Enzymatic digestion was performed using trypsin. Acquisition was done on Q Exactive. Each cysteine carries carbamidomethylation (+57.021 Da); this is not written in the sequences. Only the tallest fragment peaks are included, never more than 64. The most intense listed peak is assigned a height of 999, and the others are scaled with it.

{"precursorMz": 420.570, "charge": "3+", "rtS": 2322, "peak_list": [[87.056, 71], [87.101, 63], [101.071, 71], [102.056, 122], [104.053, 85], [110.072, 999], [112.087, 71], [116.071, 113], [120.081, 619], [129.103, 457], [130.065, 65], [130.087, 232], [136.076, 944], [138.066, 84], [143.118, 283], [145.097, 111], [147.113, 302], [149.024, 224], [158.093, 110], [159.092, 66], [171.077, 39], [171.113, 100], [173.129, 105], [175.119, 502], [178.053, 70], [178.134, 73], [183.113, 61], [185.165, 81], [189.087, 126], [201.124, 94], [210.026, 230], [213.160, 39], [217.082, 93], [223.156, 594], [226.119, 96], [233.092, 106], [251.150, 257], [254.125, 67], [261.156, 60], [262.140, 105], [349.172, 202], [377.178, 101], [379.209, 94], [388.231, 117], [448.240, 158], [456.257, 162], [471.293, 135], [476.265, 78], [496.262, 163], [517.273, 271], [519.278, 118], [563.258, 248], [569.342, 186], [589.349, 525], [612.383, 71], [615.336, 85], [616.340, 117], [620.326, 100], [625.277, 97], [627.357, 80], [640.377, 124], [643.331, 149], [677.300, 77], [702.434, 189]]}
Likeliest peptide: LRGELATAVSDK (0.90)
Matched intensity: 21%; Bonds covered: 8 of 11; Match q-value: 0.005; Stretches of unproven order: L1-E4
Ions assigned: 102.056 immonium E | 112.087 immonium R-NH3 | 129.103 y1-H2O | 130.087 y1-NH3 | 147.113 y1 | 262.140 y2 | 349.172 y3 | 448.240 y4 | 456.257 b4 | 519.278 y5 | 569.342 b5 | 612.383 a6 | 620.326 y6 | 640.377 b6